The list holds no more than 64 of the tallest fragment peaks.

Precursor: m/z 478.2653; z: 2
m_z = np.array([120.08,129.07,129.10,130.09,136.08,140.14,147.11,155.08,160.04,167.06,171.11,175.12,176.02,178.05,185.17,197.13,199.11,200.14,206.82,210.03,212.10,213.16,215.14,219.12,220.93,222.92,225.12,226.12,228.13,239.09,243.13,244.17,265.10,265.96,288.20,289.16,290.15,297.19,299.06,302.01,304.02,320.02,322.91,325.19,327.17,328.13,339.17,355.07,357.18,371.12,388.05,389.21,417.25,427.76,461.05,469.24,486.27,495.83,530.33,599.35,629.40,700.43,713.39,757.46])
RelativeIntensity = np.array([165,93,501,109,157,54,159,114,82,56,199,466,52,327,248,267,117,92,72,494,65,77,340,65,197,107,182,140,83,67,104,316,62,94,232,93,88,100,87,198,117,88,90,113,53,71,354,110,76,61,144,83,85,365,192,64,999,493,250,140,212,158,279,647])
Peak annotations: 175.12: y1 +R, 290.15: y2 +D, 389.21: y3 +V, 486.27: y4 +P, 599.35: y5 +L, 713.39: y6 +N, 243.13: b2 +EL, 357.18: b3 +N, 469.24: y4-17, 225.12: b2-18, 339.17: b3-18, 215.14: a2, 325.19: NLP internal
Candidates: {"ELNLPVDR": "confident, 99%"}
Modified residues: none | Calculated monoisotopic mass: 954.5134 Da | Matched intensity: 28% | Backbone bonds with an ion: 6 of 7 | Measured neutral mass: 954.516 Da | Residues the ladder does not order: E1-L2

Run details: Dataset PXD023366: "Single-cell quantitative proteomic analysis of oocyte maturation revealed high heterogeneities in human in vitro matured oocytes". The analysed material came from Homo sapiens. The sample: material: oocyte (single cell); time: germinal vesicle stage; treatment: none (immature). The sample was digested using trypsin. Instrument: Q Exactive HF, HCD.